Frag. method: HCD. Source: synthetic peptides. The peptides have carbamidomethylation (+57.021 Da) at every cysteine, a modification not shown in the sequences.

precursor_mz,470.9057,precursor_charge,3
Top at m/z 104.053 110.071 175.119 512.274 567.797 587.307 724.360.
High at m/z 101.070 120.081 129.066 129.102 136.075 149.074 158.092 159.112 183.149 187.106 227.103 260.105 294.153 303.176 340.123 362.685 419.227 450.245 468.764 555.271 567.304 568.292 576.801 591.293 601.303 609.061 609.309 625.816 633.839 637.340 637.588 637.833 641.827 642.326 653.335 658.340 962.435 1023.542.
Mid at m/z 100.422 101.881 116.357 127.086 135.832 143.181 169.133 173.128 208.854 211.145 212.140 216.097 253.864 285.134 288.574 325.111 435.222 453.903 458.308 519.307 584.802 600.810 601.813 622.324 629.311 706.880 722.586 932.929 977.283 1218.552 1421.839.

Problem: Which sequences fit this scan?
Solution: GAMQSVLHHFQR
Reliability: confident, 99%
Could also be: n/a

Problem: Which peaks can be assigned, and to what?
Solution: 101.070 is a2, 104.053 is immonium M, 110.071 is immonium H, 120.081 is immonium F, 129.066 is b2, 158.092 is y1-NH3, 159.112 is internal-SV-CO, 175.119 is y1, 187.106 is internal-SV, 216.097 is internal-QS, 260.105 is b3, 285.134 is internal-HF, 294.153 is y4(2+), 303.176 is y2, 362.685 is y5(2+), 419.227 is y6(2+), 450.245 is y3, 468.764 is y7(2+), 512.274 is y8(2+), 567.304 is y9-H2O(2+), 567.797 is y9-NH3(2+), 587.307 is y4, 641.827 is y10(2+), 642.326 is y10(2+) 13C, 724.360 is y5, 1023.542 is y8

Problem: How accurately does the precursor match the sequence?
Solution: The error is -2.4 ppm relative to the theoretical m/z of 470.9068.

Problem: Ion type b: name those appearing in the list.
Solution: b2 and b3.